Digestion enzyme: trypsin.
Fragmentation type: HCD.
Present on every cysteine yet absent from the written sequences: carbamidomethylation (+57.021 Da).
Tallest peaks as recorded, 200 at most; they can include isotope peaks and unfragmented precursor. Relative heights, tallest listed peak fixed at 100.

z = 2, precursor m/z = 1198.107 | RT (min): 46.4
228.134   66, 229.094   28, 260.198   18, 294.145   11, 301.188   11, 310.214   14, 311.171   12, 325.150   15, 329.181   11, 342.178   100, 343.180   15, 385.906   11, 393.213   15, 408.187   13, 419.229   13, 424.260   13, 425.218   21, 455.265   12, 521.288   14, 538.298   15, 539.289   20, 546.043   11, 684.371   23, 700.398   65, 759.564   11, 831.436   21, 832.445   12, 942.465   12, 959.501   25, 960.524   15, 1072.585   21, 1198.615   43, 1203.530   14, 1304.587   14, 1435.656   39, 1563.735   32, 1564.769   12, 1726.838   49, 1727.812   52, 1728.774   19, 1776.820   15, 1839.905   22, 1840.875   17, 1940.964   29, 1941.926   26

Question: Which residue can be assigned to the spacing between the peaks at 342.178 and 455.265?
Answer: The residue matching the gap of 113.087 is leucine or isoleucine (L/I), residue mass 113.084.

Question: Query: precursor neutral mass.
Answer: By the relation M = (m/z − 1.00728) × 2, M is 2394.199 Da.

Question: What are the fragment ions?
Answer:
y2 +IK	260.20
y5 +YNF	684.37
y6 +F	831.44
y7 +Q	959.50
y8 +I	1072.59
y12	1563.74
y13 +Y	1726.84
y14 +I	1839.91
y15 +T	1940.96
b2 +IN	228.13
b3 +N	342.18
b4 +I	455.27
b13	1564.77
y7-17	942.47
b3-17	325.15
b5-18	538.30
b5-17	539.29
int(NN)	229.09
int(NIT-18)	311.17
int(NIT)	329.18
b3+i	343.18
y6+i	832.45

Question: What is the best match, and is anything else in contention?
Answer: INNITIYDNDFIQFYNFIK
P(correct): 99%
Close rivals: nothing close

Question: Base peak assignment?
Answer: Ion b3 is the peak at m/z 342.178: the first 3 residues (INN), charge 1+.

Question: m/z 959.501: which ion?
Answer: The ion y7 gives the peak at m/z 959.501; it corresponds to the last 7 residues (QFYNFIK), charge 1+.